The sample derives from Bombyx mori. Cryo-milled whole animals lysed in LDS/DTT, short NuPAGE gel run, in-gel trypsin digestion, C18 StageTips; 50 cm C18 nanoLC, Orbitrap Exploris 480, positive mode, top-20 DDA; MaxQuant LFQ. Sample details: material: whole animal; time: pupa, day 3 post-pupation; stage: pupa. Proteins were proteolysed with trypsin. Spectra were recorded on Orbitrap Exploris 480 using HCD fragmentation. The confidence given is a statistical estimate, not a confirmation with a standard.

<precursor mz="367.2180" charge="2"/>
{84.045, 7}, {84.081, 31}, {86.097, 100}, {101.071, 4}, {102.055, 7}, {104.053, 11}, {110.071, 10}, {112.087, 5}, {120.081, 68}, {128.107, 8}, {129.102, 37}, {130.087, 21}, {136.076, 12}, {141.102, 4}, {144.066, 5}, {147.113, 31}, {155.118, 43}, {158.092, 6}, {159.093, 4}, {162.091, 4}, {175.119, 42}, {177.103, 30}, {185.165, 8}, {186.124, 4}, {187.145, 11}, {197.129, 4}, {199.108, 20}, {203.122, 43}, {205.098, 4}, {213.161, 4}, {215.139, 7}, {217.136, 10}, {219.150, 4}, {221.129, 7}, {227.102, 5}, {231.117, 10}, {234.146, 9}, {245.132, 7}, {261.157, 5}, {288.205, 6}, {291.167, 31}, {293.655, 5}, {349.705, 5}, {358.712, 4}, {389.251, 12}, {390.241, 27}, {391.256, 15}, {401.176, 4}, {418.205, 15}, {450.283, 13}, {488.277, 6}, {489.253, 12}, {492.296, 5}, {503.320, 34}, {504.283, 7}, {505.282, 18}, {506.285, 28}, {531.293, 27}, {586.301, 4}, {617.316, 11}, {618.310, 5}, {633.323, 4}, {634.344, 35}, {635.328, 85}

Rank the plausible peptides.
VMLVGSK
Assignment confidence: good, 95%
Next best: -

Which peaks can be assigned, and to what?
147.113  y1 +K
234.146  y2 +S
291.167  y3 +G
503.320  y5 +LV
231.117  b2 +VM
129.102  y1-H2O
130.087  y1-NH3
203.122  a2
84.081  Imm-K-NH3
86.097  Imm-L/I
104.053  Imm-M

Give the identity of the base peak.
m/z 86.097 is assigned as Imm-L/I, that is, the immonium ion of leucine or isoleucine.

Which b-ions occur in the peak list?
b2.